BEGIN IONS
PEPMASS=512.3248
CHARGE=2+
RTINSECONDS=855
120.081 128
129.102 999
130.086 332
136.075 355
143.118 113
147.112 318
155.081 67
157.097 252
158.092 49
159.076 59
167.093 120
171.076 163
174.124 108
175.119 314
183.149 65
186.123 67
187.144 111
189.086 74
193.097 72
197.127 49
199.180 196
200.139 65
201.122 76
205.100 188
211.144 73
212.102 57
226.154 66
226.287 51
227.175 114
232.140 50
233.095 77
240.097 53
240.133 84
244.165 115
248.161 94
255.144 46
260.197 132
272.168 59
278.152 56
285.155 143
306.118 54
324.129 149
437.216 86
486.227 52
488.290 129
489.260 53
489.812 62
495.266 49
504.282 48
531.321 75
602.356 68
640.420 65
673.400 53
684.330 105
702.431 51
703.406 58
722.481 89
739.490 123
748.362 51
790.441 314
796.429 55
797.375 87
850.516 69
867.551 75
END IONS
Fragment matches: 175.12: y1; 272.17: y2; 640.42: y5; 739.49: y6; 867.55: y7; 157.10: b1; 285.16: b2; 158.09: y1-NH3; 255.14: y2-NH3; 850.52: y7-NH3; 129.10: a1
Call: (+57.02)-VQVVLRPR
Conf.: 90%
Elemental formula: C45H82N16O11
Intensity explained: 29%
Cleavages seen: 5 of 7

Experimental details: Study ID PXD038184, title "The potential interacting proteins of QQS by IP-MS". The sample was obtained from Arabidopsis thaliana. The study looks for proteins that interact with QQS during Arabidopsis pollen development. Anther proteins from wild type and from plants overexpressing tagged QQS (35S:QQS-Flag or 35S:QQS-GFP) at flower stages 12-15 were immunoprecipitated with anti-Flag or GFP-Trap beads and analysed by mass spectrometry. Sample conditions: material: anthers; time: flower stage 12-15; extract: immunoprecipitate. Proteins were proteolysed with trypsin. The instrument was LTQ, and the fragmentation method was HCD.